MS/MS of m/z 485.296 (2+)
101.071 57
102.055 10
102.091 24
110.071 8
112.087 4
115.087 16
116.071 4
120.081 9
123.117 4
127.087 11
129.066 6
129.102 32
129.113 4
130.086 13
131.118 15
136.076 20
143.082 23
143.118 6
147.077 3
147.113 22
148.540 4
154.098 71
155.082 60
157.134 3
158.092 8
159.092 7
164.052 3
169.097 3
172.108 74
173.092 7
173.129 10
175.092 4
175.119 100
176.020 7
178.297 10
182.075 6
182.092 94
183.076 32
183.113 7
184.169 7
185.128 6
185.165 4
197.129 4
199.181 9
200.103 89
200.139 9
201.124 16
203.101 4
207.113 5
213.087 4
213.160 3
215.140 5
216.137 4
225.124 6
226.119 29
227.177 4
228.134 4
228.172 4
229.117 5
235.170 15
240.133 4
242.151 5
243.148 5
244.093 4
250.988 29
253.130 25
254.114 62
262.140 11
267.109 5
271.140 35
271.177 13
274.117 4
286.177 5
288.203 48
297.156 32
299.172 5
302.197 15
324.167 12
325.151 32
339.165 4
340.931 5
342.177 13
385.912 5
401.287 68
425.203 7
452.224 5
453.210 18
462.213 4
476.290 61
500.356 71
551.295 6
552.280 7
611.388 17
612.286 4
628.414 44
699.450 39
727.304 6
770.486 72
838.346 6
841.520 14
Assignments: 175.119: y1 | 288.203: y2 | 401.287: y3 | 500.356: y4 | 628.414: y5 | 699.450: y6 | 770.486: y7 | 841.520: y8 | 200.103: b2 | 271.140: b3 | 342.177: b4 | 158.092: y1-NH3 | 271.177: y2-NH3 | 611.388: y5-NH3 | 182.092: b2-H2O | 183.076: b2-NH3 | 253.130: b3-H2O | 254.114: b3-NH3 | 324.167: b4-H2O | 325.151: b4-NH3 | 452.224: b5-H2O | 453.210: b5-NH3 | 551.295: b6-H2O | 552.280: b6-NH3 | 101.071: a1 | 172.108: a2 | 243.148: a3 | 476.290: p-H2O^2+ | 115.087: int. AA-CO | 143.082: int. AA | 185.165: int. VI-CO | 199.181: int. IL-CO | 200.139: int. QV-CO | 213.160: int. VI | 227.177: int. IL | 228.134: int. QV | 299.172: int. AQV | 112.087: immonium R-NH3 | 129.113: immonium R
Putative IDs:
1) QAAAQVILR, probability 99%
Elemental formula: C42H76N14O12; Calculated monoisotopic mass: 968.5767 Da; Bonds covered: 8 of 8; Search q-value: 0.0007; Source protein: Core histone macro-H2A (macroh2a2.L, Q7T0S0); Residues: 323-331; Neutral mass: 968.577 Da

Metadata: This one is from Xenopus laevis. Recorded for this sample: material: egg extract replicating chromatin; fraction: band 09. Enzyme: trypsin. Data acquired on Orbitrap Fusion Lumos.